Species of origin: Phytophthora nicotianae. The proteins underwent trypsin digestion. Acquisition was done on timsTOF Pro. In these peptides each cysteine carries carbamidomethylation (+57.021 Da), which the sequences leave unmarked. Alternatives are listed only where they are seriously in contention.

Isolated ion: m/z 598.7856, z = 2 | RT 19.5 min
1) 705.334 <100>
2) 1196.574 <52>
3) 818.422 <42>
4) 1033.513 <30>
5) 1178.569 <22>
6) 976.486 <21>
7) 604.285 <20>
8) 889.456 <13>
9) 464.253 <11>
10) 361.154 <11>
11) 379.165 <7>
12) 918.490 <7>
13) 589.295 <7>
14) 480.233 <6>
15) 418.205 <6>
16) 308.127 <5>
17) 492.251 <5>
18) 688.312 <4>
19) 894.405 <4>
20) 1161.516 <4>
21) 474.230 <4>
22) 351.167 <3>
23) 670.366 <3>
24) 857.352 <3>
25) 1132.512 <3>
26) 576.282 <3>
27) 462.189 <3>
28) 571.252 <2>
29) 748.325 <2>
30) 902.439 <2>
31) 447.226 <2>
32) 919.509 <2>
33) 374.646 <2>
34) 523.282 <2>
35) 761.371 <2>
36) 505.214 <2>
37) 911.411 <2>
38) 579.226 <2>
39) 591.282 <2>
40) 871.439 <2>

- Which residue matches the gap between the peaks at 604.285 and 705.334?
  Taking the difference yields 101.049, in agreement with threonine (T), residue mass 101.048.

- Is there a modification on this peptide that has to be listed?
  No.

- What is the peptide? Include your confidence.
  YGSAITWDQR
Confidence in the match: 99%
Runners-up: nothing close

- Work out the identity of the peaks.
  308.127 is b3; 351.167 is a4; 361.154 is b4-H2O; 379.165 is b4; 418.205 is y3; 464.253 is a5; 474.230 is b5-H2O; 480.233 is y8-NH3++; 492.251 is b5; 604.285 is y4; 688.312 is y5-NH3; 705.334 is y5; 761.371 is b7-H2O; 818.422 is y6; 871.439 is y7-H2O; 889.456 is y7; 894.405 is b8; 976.486 is y8; 1033.513 is y9; 1196.574 is p

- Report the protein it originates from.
  EamA domain-containing protein (L914_11822, W2GKA6), residues 67 to 76; it is shared, with other genes numbering 1.

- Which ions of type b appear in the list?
  b3, b4, b5 and b8.